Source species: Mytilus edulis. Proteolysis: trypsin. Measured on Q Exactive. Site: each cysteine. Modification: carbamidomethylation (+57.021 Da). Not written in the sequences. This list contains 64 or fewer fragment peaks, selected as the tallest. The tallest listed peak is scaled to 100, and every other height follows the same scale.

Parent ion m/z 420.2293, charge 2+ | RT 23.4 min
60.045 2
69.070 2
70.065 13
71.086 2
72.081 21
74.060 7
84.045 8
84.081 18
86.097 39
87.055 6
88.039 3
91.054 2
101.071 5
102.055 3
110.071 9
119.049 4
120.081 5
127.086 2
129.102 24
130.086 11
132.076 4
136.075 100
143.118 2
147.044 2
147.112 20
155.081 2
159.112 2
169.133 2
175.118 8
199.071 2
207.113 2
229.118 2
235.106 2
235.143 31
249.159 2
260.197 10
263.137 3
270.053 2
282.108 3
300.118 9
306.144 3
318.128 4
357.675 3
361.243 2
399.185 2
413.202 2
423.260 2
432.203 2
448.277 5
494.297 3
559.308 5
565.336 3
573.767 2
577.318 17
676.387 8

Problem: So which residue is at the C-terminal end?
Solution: K, that is, lysine.

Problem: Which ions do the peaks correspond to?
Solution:
ion	m/z
immonium Y	136.075
immonium L/I	86.097
a2	235.143
y1-H2O	129.102
immonium V	72.081
y1	147.112
immonium K-NH3	84.081
y5	577.318
y1-NH3	130.086
y2	260.197
internal EST-H2O	300.118
y6	676.387
immonium E-H2O	84.045
immonium T	74.060
y4	448.277
y5-H2O	559.308
internal EST	318.128
b2	263.137
immonium E	102.055
internal VE	229.118
y3	361.243
immonium S	60.045

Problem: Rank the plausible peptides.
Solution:
  YVESTIK	near certain